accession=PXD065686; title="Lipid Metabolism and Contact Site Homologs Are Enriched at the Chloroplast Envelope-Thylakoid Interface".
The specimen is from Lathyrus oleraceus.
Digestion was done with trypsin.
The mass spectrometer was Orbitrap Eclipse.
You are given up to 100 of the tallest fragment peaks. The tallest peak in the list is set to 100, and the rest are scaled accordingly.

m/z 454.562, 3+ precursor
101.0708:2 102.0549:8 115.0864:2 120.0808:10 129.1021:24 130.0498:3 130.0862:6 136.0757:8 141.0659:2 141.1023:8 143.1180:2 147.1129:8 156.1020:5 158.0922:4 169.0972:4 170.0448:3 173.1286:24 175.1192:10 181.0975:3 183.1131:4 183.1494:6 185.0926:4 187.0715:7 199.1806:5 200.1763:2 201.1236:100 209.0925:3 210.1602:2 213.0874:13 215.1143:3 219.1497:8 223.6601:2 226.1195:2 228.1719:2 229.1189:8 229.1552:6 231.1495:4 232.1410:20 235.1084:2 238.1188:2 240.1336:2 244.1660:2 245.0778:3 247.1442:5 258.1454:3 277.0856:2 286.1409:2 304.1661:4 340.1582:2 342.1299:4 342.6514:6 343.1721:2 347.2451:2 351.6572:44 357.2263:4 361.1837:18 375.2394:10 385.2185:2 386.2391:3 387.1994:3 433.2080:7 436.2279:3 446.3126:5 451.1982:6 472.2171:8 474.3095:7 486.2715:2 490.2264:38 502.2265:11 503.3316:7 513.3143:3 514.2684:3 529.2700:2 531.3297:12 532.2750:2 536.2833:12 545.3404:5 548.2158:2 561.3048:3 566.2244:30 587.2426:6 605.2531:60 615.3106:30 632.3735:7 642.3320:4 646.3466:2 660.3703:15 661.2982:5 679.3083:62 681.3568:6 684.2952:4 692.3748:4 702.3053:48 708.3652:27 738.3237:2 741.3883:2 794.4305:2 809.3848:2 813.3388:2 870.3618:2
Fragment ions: [(102.0549, "imm E"), (120.0808, "imm F"), (158.0922, "y1-NH3"), (175.1192, "y1"), (181.0975, "y3 2+"), (200.1763, "a2"), (210.1602, "b2-H2O"), (215.1143, "y2-NH3"), (228.1719, "b2"), (232.1410, "y2"), (286.1409, "int VGE"), (304.1661, "int FVG"), (342.1299, "int EPD"), (342.6514, "y6-H2O 2+"), (343.1721, "y3-H2O"), (347.2451, "a3"), (351.6572, "y6 2+"), (357.2263, "b3-H2O"), (361.1837, "y3"), (375.2394, "b3"), (433.2080, "int FVGE"), (446.3126, "a4"), (472.2171, "y4-H2O"), (474.3095, "b4"), (490.2264, "y4"), (503.3316, "a5"), (513.3143, "b5-H2O"), (531.3297, "b5"), (587.2426, "y5-H2O"), (605.2531, "y5"), (632.3735, "a6"), (660.3703, "b6"), (684.2952, "y6-H2O"), (702.3053, "y6"), (813.3388, "y7-H2O"), (870.3618, "y8-H2O")]
What it could be:
1. KVFVGEPDEEGR, probability 99%
Modifications: none | Chemical formula: C59H92N16O21 | Monoisotopic mass: 1360.6623 Da | Explained intensity: 42% | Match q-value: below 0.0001 | From protein: Inactive ATP-dependent zinc metalloprotease FTSHI 3 (KIW84_011624, A0A9D5BFE7) | Species: Pisum sativum | Stretches of unproven order: K1-V2